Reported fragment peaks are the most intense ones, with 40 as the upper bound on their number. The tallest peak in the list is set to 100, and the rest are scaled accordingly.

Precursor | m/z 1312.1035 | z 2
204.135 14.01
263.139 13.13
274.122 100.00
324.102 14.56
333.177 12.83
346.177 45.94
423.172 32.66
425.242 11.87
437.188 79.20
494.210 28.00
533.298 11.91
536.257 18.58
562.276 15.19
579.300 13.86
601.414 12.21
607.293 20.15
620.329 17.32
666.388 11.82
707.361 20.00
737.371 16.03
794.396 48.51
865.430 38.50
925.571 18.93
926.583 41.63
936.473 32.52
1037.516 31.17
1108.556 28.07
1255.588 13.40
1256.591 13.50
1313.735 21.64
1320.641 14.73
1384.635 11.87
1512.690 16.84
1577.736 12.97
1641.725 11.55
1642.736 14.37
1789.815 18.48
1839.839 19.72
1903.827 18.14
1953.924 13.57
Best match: LC[+57.0215]YVALDFEQEM[+15.9949]ATAASSSSLE[+57.0215]K
Conf.: weak
Next best: LC[+57.0215]YVALDFEQEM[+15.9949]ATAASSSSLEK[+57.0215] - very weak
Observed mass: 2622.192 Da
Peak annotations (first sequence): 263.139 = internal YV | 274.122 = b(2) | 324.102 = internal C[+57.0215]Y | 333.177 = y(2) | 423.172 = internal C[+57.0215]YV | 437.188 = b(3) | 494.210 = internal C[+57.0215]YVA | 533.298 = y(4) | 536.257 = b(4) | 579.300 = a(5) | 607.293 = b(5) | 620.329 = y(5) | 707.361 = y(6) | 794.396 = y(7) | 865.430 = y(8) | 936.473 = y(9) | 1037.516 = y(10) | 1108.556 = y(11) | 1255.588 = y(12) | 1256.591 = y(12) 13C | 1320.641 = y(13)-CH4SO | 1384.635 = y(13) | 1512.690 = y(14) | 1577.736 = y(15)-CH4SO | 1641.725 = y(15) | 1642.736 = y(15) 13C | 1839.839 = y(17)-CH4SO | 1903.827 = y(17)

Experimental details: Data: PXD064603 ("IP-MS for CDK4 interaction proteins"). Sample: Homo sapiens. Sample details: strain: HEK-293T; material: cells; genotype: Flag-CDK4 overexpression; treatment: anti-Flag immunoprecipitation; time: 48 h after transfection; extract: Flag M2-agarose pull-down, SDS-PAGE. Digestion protease: trypsin. Run on Orbitrap Fusion Lumos, fragmented with HCD.